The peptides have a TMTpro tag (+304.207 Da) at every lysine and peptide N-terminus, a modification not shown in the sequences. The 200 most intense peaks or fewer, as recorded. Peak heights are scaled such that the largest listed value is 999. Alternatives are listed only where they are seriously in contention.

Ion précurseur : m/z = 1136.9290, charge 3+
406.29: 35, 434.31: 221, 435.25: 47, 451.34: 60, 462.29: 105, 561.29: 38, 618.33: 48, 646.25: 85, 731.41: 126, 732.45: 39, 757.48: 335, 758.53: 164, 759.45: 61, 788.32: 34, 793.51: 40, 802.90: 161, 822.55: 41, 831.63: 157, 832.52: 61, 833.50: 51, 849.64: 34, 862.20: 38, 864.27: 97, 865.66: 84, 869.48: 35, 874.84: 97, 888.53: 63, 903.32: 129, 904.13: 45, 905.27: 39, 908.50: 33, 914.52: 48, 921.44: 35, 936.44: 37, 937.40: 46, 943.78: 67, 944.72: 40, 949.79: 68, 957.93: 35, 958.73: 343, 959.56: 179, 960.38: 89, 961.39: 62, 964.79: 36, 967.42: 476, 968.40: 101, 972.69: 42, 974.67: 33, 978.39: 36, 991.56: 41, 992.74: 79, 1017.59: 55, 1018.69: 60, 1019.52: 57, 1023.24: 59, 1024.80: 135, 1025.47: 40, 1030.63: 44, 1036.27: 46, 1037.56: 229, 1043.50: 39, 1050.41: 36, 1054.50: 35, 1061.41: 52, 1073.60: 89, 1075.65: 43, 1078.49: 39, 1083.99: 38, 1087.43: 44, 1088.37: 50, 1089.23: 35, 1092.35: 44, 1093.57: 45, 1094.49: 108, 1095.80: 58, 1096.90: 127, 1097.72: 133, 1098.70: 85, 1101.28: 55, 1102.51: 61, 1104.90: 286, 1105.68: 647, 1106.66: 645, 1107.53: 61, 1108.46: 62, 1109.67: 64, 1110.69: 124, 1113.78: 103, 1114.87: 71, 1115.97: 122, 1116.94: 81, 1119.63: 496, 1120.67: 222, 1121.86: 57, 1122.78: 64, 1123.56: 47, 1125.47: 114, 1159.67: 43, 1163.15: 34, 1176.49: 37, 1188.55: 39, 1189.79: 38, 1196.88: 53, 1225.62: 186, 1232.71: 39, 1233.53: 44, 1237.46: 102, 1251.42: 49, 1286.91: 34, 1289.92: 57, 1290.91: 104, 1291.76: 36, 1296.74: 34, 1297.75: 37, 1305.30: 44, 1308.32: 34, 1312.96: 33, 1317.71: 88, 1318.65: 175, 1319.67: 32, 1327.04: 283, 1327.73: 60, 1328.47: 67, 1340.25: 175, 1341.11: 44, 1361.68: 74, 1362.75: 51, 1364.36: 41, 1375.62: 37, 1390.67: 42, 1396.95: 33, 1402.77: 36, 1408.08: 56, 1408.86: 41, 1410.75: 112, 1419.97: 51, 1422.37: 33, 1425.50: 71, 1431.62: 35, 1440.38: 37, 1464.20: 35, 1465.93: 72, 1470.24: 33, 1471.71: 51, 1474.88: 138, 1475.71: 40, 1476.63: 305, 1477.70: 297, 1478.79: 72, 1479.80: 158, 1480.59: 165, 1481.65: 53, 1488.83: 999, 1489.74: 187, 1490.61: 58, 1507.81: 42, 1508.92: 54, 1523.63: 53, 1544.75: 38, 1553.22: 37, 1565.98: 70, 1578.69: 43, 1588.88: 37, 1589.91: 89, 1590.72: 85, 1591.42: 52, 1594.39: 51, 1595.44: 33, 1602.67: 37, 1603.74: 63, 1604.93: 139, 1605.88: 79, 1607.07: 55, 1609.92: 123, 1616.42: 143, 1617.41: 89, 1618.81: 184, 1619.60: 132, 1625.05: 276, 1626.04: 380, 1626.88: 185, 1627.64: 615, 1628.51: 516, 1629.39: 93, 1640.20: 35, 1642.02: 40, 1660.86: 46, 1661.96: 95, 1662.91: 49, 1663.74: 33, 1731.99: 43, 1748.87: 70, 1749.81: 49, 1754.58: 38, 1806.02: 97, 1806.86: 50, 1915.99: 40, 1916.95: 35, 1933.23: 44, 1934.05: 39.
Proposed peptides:
1. EPSITQGNTEDQGSGPSETKPVVSISR (confidence 99%)
Mods: only the fixed ones
Elemental formula: C131[13C]14H240N36[15N]4O53
Calculated monoisotopic mass: 3407.7666 Da
Mass error: -0.4 ppm
Matched intensity: 23%
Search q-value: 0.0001
Source protein: Conserved oligomeric Golgi complex subunit 2 (COG2, Q14746)
Protein positions: 484-510
Protein's organism: Homo sapiens
Precursor neutral mass: 3407.765 Da
Residues whose order the peaks leave open: P2-S3, T5-Q6, N8-T9, P16-S17, P21-V22, S24-R27
Peak labels: 462.29 y4, 561.29 y5, 757.48 y7, 1290.91 y9, 646.25 y9++, 1419.97 y10, 1933.23 y16, 967.42 y16++, 1024.80 y17++, 1225.62 y21++, 434.31 b1, 618.33 b3, 731.41 b4, 1017.59 b7, 1232.71 b9, 1361.68 b10, 1476.63 b11, 1604.93 b12, 1661.96 b13, 1748.87 b14, 1806.02 b15, 1110.69 b19++, 1327.04 b20++, 1317.71 b20-H2O++, 406.29 a1, 874.84 y14++ or b14++, 903.32 y15++ or b15++, 435.25 b1 iso1, 732.45 b4 iso1, 758.53 y7 iso1, 1291.76 y9 iso1, 1362.75 b10 iso1, 1477.70 b11 iso1, 1605.88 b12 iso1, 1662.91 b13 iso1, 1749.81 b14 iso1, 1806.86 b15 iso1, 1934.05 y16 iso1

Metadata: The sample was prepared from Homo sapiens. HEK293T cells were subjected to Torin1 treatment or withdrawal of single amino acids, and newly synthesized proteins were labelled with azidohomoalanine, enriched on streptavidin and quantified by TMTpro 16plex. Sample details: strain: HEK293T; material: cultured cells; extract: AHA-labelled newly synthesized proteins, streptavidin enrichment. Protease for the digest: trypsin. Tandem mass spectra were obtained on Orbitrap Fusion Lumos by means of CID fragmentation. Fragment masses are of low resolution, good to about 0.5 m/z.